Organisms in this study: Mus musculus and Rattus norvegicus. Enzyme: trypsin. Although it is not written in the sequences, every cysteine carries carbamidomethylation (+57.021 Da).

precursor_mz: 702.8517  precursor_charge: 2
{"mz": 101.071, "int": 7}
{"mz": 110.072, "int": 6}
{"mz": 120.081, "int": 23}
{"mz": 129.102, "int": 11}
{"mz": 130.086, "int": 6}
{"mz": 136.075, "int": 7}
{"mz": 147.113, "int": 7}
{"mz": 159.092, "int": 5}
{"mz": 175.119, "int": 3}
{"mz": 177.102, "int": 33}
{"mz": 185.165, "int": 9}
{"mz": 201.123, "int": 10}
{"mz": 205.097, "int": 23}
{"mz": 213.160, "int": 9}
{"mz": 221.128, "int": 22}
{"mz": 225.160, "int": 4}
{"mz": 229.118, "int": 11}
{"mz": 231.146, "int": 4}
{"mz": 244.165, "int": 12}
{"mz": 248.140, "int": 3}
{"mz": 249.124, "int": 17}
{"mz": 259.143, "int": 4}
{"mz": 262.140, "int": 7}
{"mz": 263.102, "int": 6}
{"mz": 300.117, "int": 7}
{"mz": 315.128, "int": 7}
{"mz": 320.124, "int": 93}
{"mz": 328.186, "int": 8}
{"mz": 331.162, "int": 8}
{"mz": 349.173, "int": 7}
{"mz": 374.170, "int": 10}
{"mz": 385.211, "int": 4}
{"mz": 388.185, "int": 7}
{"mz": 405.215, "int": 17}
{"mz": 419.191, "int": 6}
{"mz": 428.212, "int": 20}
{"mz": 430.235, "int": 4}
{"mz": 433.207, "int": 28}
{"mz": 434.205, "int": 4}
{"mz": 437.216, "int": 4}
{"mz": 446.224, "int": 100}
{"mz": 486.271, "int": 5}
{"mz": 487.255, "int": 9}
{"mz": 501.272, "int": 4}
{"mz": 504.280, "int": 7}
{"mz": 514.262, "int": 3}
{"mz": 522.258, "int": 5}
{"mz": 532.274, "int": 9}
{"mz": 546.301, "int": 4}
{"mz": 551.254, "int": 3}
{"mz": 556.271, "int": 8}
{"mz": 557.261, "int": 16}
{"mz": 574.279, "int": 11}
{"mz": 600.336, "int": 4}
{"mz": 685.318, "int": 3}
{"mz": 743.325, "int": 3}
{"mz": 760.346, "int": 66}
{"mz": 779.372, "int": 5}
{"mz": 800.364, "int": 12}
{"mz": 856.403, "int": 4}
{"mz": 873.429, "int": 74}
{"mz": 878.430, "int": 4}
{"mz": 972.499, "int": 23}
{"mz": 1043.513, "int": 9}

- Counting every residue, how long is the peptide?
  The peptide has 13 residues.

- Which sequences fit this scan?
  * GFDLVLGEQPSDK (0.99)

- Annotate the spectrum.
  101.071 [immonium Q]; 120.081 [immonium F]; 129.102 [y1-H2O]; 130.086 [y1-NH3]; 147.113 [y1]; 177.102 [a2]; 185.165 [int. LV-CO]; 201.123 [int. DL-CO]; 205.097 [b2]; 213.160 [int. LV]; 229.118 [int. DL]; 262.140 [y2]; 263.102 [int. FD]; 300.117 [int. PSD]; 315.128 [int. GEQ]; 320.124 [b3]; 328.186 [int. DLV]; 331.162 [y3-H2O]; 349.173 [y3]; 405.215 [a4]; 428.212 [y4-H2O]; 433.207 [b4]; 437.216 [y8++]; 446.224 [y4]; 504.280 [a5]; 514.262 [b5-H2O]; 532.274 [b5]; 556.271 [y5-H2O]; 557.261 [y5-NH3]; 574.279 [y5]; 685.318 [y6-H2O]; 743.325 [y7-NH3]; 760.346 [y7]; 856.403 [y8-NH3]; 873.429 [y8]; 972.499 [y9]

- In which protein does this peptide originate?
  Astrotactin-1 (Astn1, Q61137, Mus musculus), residues 526 to 538; it is shared, with other genes numbering 1.

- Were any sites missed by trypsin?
  No site was missed.

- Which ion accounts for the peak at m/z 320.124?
  The peak at m/z 320.124 comes from b3, that is, the first 3 residues (GFD), charge 1+.